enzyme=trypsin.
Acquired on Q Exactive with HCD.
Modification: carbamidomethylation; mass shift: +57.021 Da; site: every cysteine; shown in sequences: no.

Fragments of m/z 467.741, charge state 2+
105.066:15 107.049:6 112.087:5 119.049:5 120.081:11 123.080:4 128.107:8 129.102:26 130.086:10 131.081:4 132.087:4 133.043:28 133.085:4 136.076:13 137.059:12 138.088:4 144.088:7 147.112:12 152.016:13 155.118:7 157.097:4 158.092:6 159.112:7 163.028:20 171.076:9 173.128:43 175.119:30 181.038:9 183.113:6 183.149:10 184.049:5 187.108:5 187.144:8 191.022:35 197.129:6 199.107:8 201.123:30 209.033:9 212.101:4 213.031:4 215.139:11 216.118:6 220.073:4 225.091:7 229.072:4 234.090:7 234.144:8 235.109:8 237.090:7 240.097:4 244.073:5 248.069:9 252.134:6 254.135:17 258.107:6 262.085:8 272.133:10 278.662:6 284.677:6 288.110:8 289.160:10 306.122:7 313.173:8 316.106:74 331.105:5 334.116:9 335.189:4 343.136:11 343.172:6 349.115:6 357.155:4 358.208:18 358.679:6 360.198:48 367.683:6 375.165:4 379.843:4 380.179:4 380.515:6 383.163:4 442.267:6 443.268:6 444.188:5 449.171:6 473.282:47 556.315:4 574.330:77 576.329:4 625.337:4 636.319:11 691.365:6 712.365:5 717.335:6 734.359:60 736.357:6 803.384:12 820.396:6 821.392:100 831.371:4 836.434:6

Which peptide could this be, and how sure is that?
ISCTIANR
Confidence: 99%

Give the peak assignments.
175.119	y1
289.160	y2
360.198	y3
473.282	y4
574.330	y5
734.359	y6
367.683	y6++
821.392	y7
201.123	b2
158.092	y1-NH3
272.133	y2-NH3
343.172	y3-NH3
556.315	y5-H2O
278.662	y5-H2O++
717.335	y6-NH3
358.679	y6-H2O++
803.384	y7-H2O
183.113	b2-H2O
444.188	b4-H2O
173.128	a2
187.144	TI-CO internal
197.129	TI-H2O internal
215.139	TI internal
220.073	SC-CO internal
234.090	CT-CO internal
244.073	CT-H2O internal
248.069	SC internal
262.085	CT internal
331.105	SCT-H2O internal
349.115	SCT internal
112.087	R-NH3 immonium
133.043	C(cam) immonium

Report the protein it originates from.
Fibronectin (FN1, P02751, Homo sapiens), residues 133 to 140.

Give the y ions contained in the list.
y1, y2, y3, y4, y5, y6 and y7.